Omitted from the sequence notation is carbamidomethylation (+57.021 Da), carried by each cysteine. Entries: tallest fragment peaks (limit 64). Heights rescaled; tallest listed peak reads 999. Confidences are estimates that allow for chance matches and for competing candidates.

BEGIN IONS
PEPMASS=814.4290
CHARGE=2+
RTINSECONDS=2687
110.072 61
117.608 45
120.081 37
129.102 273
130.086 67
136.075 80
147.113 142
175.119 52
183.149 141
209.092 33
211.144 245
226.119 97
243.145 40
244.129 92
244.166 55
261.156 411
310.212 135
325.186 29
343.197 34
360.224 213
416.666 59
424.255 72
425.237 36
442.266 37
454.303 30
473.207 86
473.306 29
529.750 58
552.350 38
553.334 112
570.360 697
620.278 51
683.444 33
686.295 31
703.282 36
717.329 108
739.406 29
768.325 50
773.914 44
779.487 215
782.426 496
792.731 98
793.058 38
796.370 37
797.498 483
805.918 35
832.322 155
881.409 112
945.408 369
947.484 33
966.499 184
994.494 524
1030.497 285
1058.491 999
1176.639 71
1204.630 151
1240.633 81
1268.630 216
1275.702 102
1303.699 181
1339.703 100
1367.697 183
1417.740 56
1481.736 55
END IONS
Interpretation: [Acetyl]-GNRGM[Oxidation]EELIPLVNK
Assignment confidence: near certain
Molecular formula: C69H118N20O23S | Monoisotopic mass: 1626.8399 Da | Matched intensity: 77% | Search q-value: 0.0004 | Source protein: Dynamin-2 (DNM2, P50570) | Residues: 2-15 | Observed mass: 1626.843 Da | Order taken from the database: G1-E6
Fragment ions: y1 = 147.113, y2 = 261.156, y3 = 360.224, y4 = 473.306, y5 = 570.360, y6 = 683.444, b6 = 703.282, b7 = 832.322, b7 2+ = 416.666, b8 = 945.408, b8 2+ = 473.207, b9 = 1058.491, b9 2+ = 529.750, b11 = 1268.630, b12 = 1367.697, b13 = 1481.736, y1-H2O = 129.102, y1-NH3 = 130.086, y2-H2O = 243.145, y2-NH3 = 244.129, y3-NH3 = 343.197, y5-NH3 = 553.334, b7-CH4SO = 768.325, b8-CH4SO = 881.409, b9-CH4SO = 994.494, b11-CH4SO = 1204.630, b12-CH4SO = 1303.699, b13-CH4SO = 1417.740, a9 = 1030.497, a11 = 1240.633, a12 = 1339.703, prec-CH4SO 2+ = 782.426, prec-NH3 2+ = 805.918, int IP-CO = 183.149, int IP = 211.144, int PLV = 310.212, int PLVN = 424.255

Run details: Derived from Homo sapiens. Experimental condition: material: right atrium biopsy; clinical group: mitral valve regurgitation; fraction: 12. Protease: trypsin. Fragmentation was carried out by HCD, with Q Exactive as the instrument.